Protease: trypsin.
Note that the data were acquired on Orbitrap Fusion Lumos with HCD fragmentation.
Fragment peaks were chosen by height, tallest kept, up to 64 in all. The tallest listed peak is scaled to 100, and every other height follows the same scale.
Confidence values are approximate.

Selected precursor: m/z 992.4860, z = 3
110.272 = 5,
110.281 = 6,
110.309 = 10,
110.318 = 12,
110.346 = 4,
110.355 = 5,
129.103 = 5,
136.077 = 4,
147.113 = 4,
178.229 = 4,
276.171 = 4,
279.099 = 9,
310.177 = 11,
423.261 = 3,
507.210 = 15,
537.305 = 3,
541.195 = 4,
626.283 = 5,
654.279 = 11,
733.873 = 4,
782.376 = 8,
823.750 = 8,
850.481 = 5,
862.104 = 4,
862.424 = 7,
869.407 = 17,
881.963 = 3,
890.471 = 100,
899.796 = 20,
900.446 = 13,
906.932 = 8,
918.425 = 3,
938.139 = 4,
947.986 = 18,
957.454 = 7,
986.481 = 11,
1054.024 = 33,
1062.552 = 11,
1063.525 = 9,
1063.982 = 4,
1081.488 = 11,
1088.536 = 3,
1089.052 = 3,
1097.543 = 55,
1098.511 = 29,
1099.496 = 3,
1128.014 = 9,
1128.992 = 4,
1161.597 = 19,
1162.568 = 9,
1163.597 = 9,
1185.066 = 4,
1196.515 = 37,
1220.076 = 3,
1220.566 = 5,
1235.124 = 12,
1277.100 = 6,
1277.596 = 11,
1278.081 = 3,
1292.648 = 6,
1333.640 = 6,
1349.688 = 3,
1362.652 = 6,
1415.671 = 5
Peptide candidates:
1) YDLDFKSPDDPSRYITPDELANLYK (near certain, 99%)
Precursor error: +4.2 ppm
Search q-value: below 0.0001
Measured neutral mass: 2974.436 Da
Assigned peaks: {"y(1)": 147.113, "y(2)": 310.177, "y(3)": 423.261, "y(4)": 537.305, "y(9)": 1062.552, "y(10)": 1163.597, "y(15)²⁺": 890.471, "y(16)²⁺": 947.986, "y(18)²⁺": 1054.024, "y(19)²⁺": 1097.543, "y(20)²⁺": 1161.597, "y(21)²⁺": 1235.124, "y(22)²⁺": 1292.648, "b(2)": 279.099, "b(4)": 507.210, "b(5)": 654.279, "b(6)": 782.376, "b(7)": 869.407, "b(9)": 1081.488, "b(10)": 1196.515, "b(15)²⁺": 906.932, "b(16)²⁺": 957.454, "b(19)²⁺": 1128.014, "b(21)²⁺": 1220.076, "b(22)²⁺": 1277.100, "b(23)²⁺": 1333.640, "y(1)-H2O": 129.103, "y(15)-NH3²⁺": 881.963, "y(19)-H2O²⁺": 1088.536, "a(5)": 626.283, "parent-H2O³⁺": 986.481, "int(FK)": 276.171, "Imm-Y": 136.077, "b(22)²⁺+i": 1277.596}